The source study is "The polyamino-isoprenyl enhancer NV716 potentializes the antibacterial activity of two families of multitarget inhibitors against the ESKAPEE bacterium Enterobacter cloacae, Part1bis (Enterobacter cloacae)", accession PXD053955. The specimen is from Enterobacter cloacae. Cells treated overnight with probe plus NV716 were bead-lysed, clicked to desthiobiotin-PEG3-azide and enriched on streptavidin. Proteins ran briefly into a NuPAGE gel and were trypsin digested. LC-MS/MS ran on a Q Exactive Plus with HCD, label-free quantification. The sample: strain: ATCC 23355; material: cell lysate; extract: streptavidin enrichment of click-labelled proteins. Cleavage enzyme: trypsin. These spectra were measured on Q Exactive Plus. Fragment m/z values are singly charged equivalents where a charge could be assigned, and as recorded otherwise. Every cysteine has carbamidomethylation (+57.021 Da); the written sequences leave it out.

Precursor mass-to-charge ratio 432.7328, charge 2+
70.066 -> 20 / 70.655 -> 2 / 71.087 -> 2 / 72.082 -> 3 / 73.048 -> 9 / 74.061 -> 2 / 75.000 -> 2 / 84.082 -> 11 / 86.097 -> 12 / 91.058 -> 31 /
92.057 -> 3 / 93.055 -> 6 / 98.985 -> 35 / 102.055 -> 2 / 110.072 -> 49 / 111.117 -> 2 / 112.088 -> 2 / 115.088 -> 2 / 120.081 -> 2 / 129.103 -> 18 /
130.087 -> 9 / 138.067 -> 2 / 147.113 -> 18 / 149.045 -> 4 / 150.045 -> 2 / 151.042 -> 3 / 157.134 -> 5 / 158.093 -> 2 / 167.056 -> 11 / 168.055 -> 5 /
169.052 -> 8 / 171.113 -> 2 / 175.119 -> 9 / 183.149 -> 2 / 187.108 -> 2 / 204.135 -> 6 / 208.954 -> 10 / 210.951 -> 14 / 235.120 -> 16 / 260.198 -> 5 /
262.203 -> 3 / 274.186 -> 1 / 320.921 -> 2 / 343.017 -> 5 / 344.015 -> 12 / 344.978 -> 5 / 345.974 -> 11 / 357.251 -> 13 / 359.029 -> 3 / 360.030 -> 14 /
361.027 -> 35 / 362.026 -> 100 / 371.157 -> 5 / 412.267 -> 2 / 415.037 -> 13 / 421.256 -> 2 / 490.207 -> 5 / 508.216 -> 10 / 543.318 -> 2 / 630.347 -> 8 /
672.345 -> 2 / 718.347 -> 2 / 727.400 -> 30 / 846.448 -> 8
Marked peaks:
immonium P	70.07
immonium K-NH3	84.08
immonium L/I	86.10
immonium E	102.06
immonium H	110.07
y1-H2O	129.10
y1-NH3	130.09
y1	147.11
b2	235.12
y2	260.20
y3	357.25
int. PSGE	371.16
b5-H2O	490.21
b5	508.22
y5	543.32
y6	630.35
b7	718.35
y7	727.40
Best hit: HPSGEPLK
Match confidence: almost certain
Theoretical neutral mass: 863.4501 Da
Mass error: +1.1 ppm
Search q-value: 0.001
Residues the ladder does not order: G4-E5